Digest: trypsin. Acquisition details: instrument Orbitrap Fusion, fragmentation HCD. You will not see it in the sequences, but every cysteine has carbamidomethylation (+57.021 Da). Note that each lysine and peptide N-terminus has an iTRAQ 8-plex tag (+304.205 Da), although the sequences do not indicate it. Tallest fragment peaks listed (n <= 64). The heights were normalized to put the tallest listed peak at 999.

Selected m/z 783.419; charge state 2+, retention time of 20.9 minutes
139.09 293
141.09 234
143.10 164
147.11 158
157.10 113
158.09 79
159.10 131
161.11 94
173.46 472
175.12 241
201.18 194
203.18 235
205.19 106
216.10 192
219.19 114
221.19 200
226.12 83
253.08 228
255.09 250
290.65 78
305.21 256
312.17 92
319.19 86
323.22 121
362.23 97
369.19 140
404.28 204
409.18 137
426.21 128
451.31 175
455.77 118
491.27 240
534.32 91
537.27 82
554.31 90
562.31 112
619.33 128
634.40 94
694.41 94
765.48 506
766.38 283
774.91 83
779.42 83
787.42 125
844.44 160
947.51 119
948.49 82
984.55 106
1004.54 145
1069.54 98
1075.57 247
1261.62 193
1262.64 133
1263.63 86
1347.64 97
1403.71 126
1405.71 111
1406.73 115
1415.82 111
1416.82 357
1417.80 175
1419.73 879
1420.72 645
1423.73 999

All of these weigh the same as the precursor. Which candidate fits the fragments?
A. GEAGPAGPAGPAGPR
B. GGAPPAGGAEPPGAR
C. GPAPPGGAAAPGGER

(A)
b and y ions matched in the spectrum: 13 for A, 3 for B and 2 for C.

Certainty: 99%
Annotated peaks:
158.09 → y1-NH3+
175.12 → y1+
312.17 → y3-NH3+
362.23 → b1+
491.27 → b2+
534.32 → a3+
537.27 → y6-NH3+
554.31 → y6+
562.31 → b3+
619.33 → b4+
774.91 → parent-NH3++
779.42 → y9+
787.42 → b6+
844.44 → b7+
947.51 → y11+
1004.54 → y12+
1069.54 → b10+
1075.57 → y13+